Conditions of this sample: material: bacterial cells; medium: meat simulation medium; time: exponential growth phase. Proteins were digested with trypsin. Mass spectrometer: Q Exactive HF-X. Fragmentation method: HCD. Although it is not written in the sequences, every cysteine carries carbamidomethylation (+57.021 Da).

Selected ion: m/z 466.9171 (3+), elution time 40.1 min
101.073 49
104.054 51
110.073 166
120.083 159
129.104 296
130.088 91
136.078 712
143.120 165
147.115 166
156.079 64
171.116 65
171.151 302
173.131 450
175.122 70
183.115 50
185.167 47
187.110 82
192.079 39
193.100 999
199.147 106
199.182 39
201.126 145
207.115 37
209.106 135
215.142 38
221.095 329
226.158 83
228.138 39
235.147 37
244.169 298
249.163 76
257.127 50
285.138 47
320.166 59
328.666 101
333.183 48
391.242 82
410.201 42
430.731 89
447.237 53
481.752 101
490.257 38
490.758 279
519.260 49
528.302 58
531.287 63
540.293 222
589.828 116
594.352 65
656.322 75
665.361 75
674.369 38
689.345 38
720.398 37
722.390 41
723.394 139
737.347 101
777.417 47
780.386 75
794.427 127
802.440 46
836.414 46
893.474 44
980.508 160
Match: GYVVSLDHHFPK
Certainty: very strong, 99%
Modifications: none
Calculated monoisotopic mass: 1397.7092 Da
Intensity explained: 74%
Bonds covered: 10 of 11
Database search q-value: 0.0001
Source protein: UPF0637 protein RAK27_16230 (RAK27_16230, A0AAW9K660)
Position in protein: 132-143
Species: Carnobacterium maltaromaticum
Annotated peaks: 110.073 (imm(H)), 120.083 (imm(F)), 129.104 (y1-H2O), 130.088 (y1-NH3), 136.078 (imm(Y)), 147.115 (y1), 171.151 (internal VV-CO), 173.131 (internal SL-CO), 183.115 (internal SL-H2O), 187.110 (internal VS), 193.100 (a2), 199.147 (internal VV), 201.126 (internal SL), 221.095 (b2), 226.158 (y2-H2O), 244.169 (y2), 285.138 (internal HF), 320.166 (b3), 333.183 (y5^2), 391.242 (y3), 447.237 (y7^2), 481.752 (y8-H2O^2), 490.758 (y8^2), 528.302 (y4), 531.287 (y9-H2O^2), 540.293 (y9^2), 589.828 (y10^2), 665.361 (y5), 780.386 (y6), 893.474 (y7), 980.508 (y8)